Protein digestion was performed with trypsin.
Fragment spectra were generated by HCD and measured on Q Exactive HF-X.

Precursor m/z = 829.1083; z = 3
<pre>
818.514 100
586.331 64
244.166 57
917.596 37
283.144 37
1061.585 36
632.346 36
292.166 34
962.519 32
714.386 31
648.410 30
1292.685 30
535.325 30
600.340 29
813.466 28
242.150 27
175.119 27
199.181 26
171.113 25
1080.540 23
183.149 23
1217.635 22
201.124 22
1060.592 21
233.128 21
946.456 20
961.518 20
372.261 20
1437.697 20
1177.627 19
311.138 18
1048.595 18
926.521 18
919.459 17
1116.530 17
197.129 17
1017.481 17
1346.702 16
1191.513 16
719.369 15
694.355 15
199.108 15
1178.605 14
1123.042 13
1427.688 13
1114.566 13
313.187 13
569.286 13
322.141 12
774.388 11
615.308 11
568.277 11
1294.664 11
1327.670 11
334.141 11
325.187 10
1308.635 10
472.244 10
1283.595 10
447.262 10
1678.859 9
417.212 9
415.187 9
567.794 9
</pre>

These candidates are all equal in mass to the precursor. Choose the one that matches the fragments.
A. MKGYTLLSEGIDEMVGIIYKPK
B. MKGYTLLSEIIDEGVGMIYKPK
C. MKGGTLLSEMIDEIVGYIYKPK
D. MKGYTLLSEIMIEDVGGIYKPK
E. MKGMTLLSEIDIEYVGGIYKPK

The answer is A.

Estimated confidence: 0.99
Ion assignments:
244.166: y2 +PK
372.261: y3 +K
535.325: y4 +Y
648.410: y5 +I
818.514: y7 +GI
917.596: y8 +V
1292.685: y11 +DEM
1678.859: y15
1177.627: y21(2+)
694.355: b6
1080.540: b10
1308.635: b12 +ID
1437.697: b13 +E
919.459: b17(2+)
322.141: int(GYT)
447.262: int(GIIY)